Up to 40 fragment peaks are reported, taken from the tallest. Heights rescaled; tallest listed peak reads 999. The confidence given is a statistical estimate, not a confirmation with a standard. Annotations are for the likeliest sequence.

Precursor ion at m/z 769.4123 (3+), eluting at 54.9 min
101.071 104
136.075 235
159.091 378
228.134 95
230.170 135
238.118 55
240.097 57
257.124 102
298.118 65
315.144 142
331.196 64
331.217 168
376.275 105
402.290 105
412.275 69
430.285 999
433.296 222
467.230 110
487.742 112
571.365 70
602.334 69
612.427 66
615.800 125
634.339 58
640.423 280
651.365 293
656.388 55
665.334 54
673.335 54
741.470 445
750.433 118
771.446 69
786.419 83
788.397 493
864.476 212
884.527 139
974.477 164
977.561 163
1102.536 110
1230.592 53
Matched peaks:
- 788.397: b6
- 159.091: immonium W
- 651.365: y3
- 433.296: y2
- 864.476: y5
- 974.477: b7
- 977.561: y6
- 230.170: tag ion
- 750.433: y4
- 1102.536: b8
- 376.275: y1
- 101.071: immonium Q
- 602.334: b4
- 634.339: y3-17
- 1230.592: b9
Peptide: (tmt)-GLSDGEWQQVLNVW(diox)GK(tmt) (0.90)
Molecular formula: C98[13C]8H162N24[15N]2O31
Mass error: +1.8 ppm
Matched intensity: 41%
Backbone bonds with an ion: 11 of 15
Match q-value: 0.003
Species: Equus caballus
Order not fixed by the main ion series: G1-D4, G5-E6

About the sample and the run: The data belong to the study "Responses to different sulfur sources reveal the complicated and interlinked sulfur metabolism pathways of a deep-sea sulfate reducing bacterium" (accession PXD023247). Sample species: Oceanidesulfovibrio marinus. Sample details: run type: fraction series; strain: CS1; material: cells. Peptides were produced with trypsin as the protease. Precursors were fragmented using HCD; instrument: Q Exactive Plus.